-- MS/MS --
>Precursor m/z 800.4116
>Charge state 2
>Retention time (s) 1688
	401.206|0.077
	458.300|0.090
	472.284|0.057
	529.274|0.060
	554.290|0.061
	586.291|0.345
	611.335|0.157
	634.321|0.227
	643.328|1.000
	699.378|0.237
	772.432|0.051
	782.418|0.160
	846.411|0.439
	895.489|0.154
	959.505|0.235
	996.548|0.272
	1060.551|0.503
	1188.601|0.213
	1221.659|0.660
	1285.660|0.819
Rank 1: SINPQTIM(ox)LGQEPR
Posterior probability: 0.99
Chemical formula: C67H114N20O23S | Error: +0.0 ppm | Residues the ladder does not order: S1-N3, E12-R14
Interpreted peaks: 401.21 is y3 | 529.27 is y4 | 586.29 is y5 | 611.34 is y11-CH4SO++ | 634.32 is y11-H2O++ | 643.33 is y11++ | 699.38 is y6 | 782.42 is y7-CH4SO | 846.41 is y7 | 959.51 is y8 | 996.55 is y9-CH4SO | 1060.55 is y9 | 1188.60 is y10 | 1221.66 is y11-CH4SO | 1285.66 is y11

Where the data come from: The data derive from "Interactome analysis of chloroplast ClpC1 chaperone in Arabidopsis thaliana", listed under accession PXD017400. The sample comes from Arabidopsis thaliana. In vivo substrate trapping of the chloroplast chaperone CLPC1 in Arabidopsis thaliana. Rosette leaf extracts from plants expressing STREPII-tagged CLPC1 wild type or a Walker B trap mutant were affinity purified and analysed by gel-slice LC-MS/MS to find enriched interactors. The sample: material: rosette leaf, StrepTactin affinity eluate. The protease here was trypsin. The mass spectrometer used for acquisition was Q Exactive.